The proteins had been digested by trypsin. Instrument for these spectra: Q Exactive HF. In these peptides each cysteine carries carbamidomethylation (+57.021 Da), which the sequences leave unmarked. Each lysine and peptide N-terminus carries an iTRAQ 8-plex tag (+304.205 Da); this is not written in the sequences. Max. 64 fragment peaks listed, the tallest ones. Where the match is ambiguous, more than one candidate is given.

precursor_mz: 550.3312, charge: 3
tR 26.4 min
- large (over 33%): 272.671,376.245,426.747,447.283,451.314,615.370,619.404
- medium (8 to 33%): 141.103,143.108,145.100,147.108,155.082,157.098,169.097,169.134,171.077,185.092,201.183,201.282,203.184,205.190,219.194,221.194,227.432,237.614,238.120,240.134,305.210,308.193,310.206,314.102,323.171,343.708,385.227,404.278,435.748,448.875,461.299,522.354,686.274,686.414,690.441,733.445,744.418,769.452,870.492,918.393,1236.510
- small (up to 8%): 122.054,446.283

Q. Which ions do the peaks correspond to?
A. 141.10 = int. AP-CO | 169.10 = int. AP | 240.13 = int. APA | 305.21 = cleaved tag | 310.21 = y3 2+ | 376.25 = b1 | 447.28 = b2 | 451.31 = y1 | 522.35 = y2 | 615.37 = b4 | 619.40 = y3 | 686.41 = b5 | 690.44 = y4 | 769.45 = b6-H2O | 870.49 = b7-H2O

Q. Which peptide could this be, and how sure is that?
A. AAPAATTAAPAK (secure, 99%)

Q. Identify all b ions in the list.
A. b1, b2, b4 and b5.

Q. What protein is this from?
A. 60S acidic ribosomal protein P0 (RPLP0, A0A8C2RK22), residues 287 to 298.